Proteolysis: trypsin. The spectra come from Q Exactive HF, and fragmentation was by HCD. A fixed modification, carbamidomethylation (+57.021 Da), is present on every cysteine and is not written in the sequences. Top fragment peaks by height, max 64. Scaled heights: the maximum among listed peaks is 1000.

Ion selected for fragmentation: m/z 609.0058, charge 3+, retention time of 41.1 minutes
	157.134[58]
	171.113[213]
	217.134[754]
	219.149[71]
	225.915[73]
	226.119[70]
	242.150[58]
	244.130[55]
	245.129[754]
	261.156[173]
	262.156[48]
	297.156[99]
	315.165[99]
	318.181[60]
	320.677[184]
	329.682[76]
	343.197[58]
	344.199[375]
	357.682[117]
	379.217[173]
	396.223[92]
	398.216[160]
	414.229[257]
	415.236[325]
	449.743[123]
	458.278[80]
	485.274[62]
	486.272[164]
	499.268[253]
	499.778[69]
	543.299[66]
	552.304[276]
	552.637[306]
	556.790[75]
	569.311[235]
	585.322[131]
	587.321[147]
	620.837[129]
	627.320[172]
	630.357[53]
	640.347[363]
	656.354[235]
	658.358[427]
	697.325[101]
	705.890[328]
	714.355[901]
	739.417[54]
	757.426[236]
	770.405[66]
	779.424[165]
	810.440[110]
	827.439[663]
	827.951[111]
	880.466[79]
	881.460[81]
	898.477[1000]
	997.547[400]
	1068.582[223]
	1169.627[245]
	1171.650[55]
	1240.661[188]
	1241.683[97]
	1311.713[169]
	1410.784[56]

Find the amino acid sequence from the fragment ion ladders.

The neutral mass is 1823.996 Da for the 3+ precursor at m/z 609.0058.

y series, reading in from the C-terminus, initial value water plus a proton (19.018):
y2 261.156: +242.138 = a gap that fits E + L/I, or K + N (order open)
y3 398.216: +137.060 = H
y4 499.268: +101.052 = T
y5 627.320: +128.052 = Q
y6 714.355: +87.035 = S
y7 827.439: +113.084 = L/I
y8 898.477: +71.038 = A
y9 997.547: +99.070 = V
y10 1068.582: +71.035 = A
y11 1169.627: +101.045 = T
y12 1240.661: +71.034 = A
y13 1311.713: +71.052 = A
y14 1410.784: +99.071 = V
Intact peptide (MH+) less the final y ion: 414.22 = a gap of unknown composition

From the N-terminus, the b series, with one proton (1.007) as its origin:
b2 171.113: +170.106 = a gap that fits A + V, or G + L/I (order open)
b4 415.236: +244.123 = a gap that fits F + P, or L/I + M (order open)
b ion 757.426: +342.190 = a gap that fits R + W (order open)

Together the steps give <gap 170.106><gap 244.123>VAATAVALSQTH<gap 242.138>, with each open stretch written as its mass. Leu and Ile weigh the same, so both are written L.

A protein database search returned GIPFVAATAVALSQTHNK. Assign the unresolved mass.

170.106 Da is GI, whose residues add up to 170.106.
244.123 Da is PF, whose residues add up to 244.121.
242.138 Da is NK, whose residues add up to 242.138.
Calculated mass 1823.989 Da; observed 1823.996 Da.

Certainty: 99%
Marked peaks: 171.113 b_2, 217.134 int. PF-CO, 242.150 int. VAA, 244.130 y_2-NH3, 245.129 int. PF, 261.156 y_2, 315.165 int. AATA, 318.181 int. FVA, 343.197 int. VAAT, 344.199 int. PFV, 357.682 y_6^2, 398.216 y_3, 415.236 b_4, 449.743 y_8^2, 486.272 int. PFVAA, 499.268 y_4, 552.304 y_16^3, 552.637 y_16^3 13C, 585.322 y_11^2, 587.321 int. PFVAAT, 620.837 y_12^2, 627.320 y_5, 656.354 y_13^2, 697.325 y_6-NH3, 705.890 y_14^2, 714.355 y_6, 739.417 b_8-H2O, 757.426 b_8, 779.424 y_15^2, 827.439 y_7, 827.951 y_16^2, 880.466 y_8-H2O, 898.477 y_8, 997.547 y_9, 1068.582 y_10, 1169.627 y_11, 1240.661 y_12, 1311.713 y_13, 1410.784 y_14